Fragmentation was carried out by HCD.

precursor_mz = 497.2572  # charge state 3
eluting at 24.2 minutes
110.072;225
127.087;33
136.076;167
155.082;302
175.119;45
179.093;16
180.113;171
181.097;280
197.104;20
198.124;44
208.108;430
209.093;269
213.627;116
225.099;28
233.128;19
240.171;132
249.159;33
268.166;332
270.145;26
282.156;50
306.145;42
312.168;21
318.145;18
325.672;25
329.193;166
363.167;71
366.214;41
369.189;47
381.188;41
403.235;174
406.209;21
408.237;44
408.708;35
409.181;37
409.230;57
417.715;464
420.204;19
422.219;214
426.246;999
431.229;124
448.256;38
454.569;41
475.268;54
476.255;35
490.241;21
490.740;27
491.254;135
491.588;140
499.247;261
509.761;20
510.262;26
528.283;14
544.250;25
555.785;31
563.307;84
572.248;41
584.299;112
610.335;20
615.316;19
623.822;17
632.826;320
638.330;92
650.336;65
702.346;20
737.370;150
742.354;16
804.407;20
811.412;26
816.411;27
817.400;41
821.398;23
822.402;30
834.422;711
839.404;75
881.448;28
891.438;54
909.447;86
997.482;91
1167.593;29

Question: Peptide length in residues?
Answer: 14 residues long.

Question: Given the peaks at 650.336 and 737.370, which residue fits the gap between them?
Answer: The peaks are 87.034 apart, matching serine (S) with residue mass 87.032.

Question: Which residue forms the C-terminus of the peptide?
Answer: R, that is, arginine.

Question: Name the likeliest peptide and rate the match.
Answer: QPPGLYPSSHPPGR
Chance of being right: 0.99

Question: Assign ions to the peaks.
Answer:
ion	m/z
immonium H	110.072
int(PG-CO)	127.087
immonium Y	136.076
int(PG)	155.082
y1	175.119
int(SH-CO)	197.104
a2	198.124
b2-H2O	208.108
b2-NH3	209.093
y4 2+	213.627
int(SH)	225.099
int(PGL)	268.166
y5 2+	282.156
b3-NH3	306.145
y3-NH3	312.168
y6 2+	325.672
y3	329.193
b4-NH3	363.167
y7 2+	369.189
y4-H2O	408.237
y8-H2O 2+	408.708
int(PSSH)	409.181
y8 2+	417.715
y12 3+	422.219
y4	426.246
int(PGLY)	431.229
y13 3+	454.569
b5-H2O	475.268
b5-NH3	476.255
y9-H2O 2+	490.241
precursor-H2O 3+	491.254
precursor-H2O 3+ iso1	491.588
y9 2+	499.247
int(PPGLY)	528.283
y10 2+	555.785
y5	563.307
y11 2+	584.299
int(PGLYPS)	615.316
y12-H2O 2+	623.822
y12 2+	632.826
b6-H2O	638.330
y6	650.336
y7	737.370
y8-H2O	816.411
y8-NH3	817.400
y8	834.422
b9-H2O	909.447
y9	997.482
y11	1167.593